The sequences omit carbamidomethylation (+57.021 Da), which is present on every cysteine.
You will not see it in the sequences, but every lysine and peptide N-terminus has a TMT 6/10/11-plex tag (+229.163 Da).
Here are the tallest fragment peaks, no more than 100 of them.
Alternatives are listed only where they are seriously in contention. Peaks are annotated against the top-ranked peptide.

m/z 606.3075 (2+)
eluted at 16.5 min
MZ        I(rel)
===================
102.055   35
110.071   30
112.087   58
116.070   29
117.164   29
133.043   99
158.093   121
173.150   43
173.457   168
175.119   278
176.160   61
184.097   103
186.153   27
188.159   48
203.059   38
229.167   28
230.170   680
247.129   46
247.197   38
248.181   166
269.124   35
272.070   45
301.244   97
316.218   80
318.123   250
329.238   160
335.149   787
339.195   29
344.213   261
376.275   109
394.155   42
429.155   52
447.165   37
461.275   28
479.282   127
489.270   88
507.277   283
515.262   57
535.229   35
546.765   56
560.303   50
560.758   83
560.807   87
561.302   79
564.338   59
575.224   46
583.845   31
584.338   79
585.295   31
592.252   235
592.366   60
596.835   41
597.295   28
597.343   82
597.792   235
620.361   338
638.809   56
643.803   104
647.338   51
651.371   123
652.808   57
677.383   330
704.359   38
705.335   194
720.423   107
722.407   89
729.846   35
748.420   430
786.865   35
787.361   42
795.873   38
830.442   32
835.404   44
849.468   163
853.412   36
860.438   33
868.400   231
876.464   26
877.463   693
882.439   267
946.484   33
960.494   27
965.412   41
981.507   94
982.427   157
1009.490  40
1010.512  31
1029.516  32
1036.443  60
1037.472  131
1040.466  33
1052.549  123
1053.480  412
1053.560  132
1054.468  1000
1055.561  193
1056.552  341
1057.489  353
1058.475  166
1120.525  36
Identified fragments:
102.055: imm. E
112.087: imm. R-NH3
133.043: imm. C(cam)
158.093: y1-NH3
175.119: y1
230.170: cleaved tag
316.218: a1
318.123: y2-NH3
335.149: y2
344.213: b1
447.165: y3-NH3
479.282: a2
489.270: b2-H2O
507.277: b2
535.229: y4
575.224: y5-NH3
592.252: y5
592.366: a3
597.295: precursor-H2O^2
597.792: precursor-NH3^2
620.361: b3
677.383: b4
705.335: y6
720.423: a5
748.420: b5
849.468: a6
860.438: b6-NH3
868.400: y7
877.463: b6
First choice: NYLGAECR
Posterior probability: 0.99
Competing matches: none
Mods: only the fixed ones; Molecular formula: C48[13C]4H83N14[15N]O16S; Theoretical neutral mass: 1210.5967 Da; Cleavages seen: 7 of 7; Order taken from the database: none
Apparently also in the isolation window: VCASGMK (2+), giving y1 376.275, b3 560.303, y3 564.338, b4 647.338, y4 651.371, b5 704.359, y5 722.407, b6 835.404, y6 882.439

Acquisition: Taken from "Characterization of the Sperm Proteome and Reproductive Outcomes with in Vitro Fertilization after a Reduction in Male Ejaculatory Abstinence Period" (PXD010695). Sample species: Homo sapiens. Recorded for this sample: material: sperm from semen; clinical group: normal. Protein digestion was performed with trypsin. Instrument: Orbitrap Fusion (fragmentation by HCD).